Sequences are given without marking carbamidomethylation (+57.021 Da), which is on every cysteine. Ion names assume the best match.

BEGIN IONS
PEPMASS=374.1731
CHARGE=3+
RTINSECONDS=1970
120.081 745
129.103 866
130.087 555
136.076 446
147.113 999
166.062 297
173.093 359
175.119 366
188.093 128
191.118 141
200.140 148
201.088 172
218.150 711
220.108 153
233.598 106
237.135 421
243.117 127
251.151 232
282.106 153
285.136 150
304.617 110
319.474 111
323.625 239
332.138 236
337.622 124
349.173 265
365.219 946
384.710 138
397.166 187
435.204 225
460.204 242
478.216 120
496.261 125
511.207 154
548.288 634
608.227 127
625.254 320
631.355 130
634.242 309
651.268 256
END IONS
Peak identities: 147.113 (y1 +K) | 218.150 (y2 +A) | 365.219 (y3 +F) | 496.261 (y4 +M) | 237.135 (b2 +VH) | 397.166 (b3 +C) | 511.207 (b4 +N) | 625.254 (b5 +N) | 129.103 (y1-H2O) | 130.087 (y1-NH3) | 200.140 (y2-H2O) | 608.227 (b5-NH3) | 304.617 (b5-NH3++) | 120.081 (immonium F)
Candidate: VHCNNMFAK (almost certain, 99%)
Mods: only the fixed ones; Calculated mass: 1119.4954 Da; Precursor error: +1.9 ppm; Intensity explained: 52%; Cleavages seen: 7 of 8

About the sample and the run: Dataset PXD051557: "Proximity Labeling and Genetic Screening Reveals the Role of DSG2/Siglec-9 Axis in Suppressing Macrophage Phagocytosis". The sample originates from Homo sapiens. Proteolysis was carried out with trypsin. MS/MS on Q Exactive, fragmentation by HCD.